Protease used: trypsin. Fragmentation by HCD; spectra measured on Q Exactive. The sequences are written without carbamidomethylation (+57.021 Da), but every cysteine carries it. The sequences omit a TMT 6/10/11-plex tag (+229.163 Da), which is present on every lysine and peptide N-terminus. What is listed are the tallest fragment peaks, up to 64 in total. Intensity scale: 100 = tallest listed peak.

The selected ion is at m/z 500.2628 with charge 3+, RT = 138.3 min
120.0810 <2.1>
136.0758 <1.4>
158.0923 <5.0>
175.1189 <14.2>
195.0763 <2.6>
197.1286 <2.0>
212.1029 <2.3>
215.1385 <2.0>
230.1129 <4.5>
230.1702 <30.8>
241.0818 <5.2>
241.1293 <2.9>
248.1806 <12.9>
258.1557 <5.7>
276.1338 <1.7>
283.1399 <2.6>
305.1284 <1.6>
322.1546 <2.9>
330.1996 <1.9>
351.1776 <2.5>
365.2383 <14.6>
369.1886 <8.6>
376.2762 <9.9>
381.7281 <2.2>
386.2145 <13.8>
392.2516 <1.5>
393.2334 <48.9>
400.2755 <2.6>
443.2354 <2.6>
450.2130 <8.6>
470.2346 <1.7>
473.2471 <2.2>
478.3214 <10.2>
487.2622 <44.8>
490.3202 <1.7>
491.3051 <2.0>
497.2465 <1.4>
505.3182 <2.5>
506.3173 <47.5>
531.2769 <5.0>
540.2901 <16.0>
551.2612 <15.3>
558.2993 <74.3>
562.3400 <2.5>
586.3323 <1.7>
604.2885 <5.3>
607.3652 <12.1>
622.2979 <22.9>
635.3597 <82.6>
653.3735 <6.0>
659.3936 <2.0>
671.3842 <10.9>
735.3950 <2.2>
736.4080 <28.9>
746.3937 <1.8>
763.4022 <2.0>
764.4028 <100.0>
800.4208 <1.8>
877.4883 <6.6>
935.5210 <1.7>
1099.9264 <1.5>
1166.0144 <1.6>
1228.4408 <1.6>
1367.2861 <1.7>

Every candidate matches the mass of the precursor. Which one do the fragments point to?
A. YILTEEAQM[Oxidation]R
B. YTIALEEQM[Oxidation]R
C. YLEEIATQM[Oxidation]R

Option C. The counts of b and y ions that match are 6 for A, 5 for B and 11 for C.

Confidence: almost certain
Identified fragments: b4 at 764.4028 | b3 at 635.3597 | y5-CH4SO at 558.2993 | b1 at 393.2334 | b2 at 506.3173 | y4-CH4SO at 487.2622 | cleaved tag at 230.1702 | a4 at 736.4080 | y5 at 622.2979 | y4 at 551.2612 | a1 at 365.2383 | y1 at 175.1189 | y3-CH4SO at 386.2145 | a3 at 607.3652 | y6-CH4SO at 671.3842 | a2 at 478.3214 | y3 at 450.2130 | b5 at 877.4883 | y2-CH4SO at 258.1557 | y5-H2O at 604.2885 | y1-NH3 at 158.0923 | int. TQ at 230.1129 | y2 at 322.1546 | int. TQ-H2O at 212.1029 | y7-CH4SO at 800.4208 | b4-H2O at 746.3937 | y4++ at 276.1338 | y2-NH3 at 305.1284 | immonium Y at 136.0758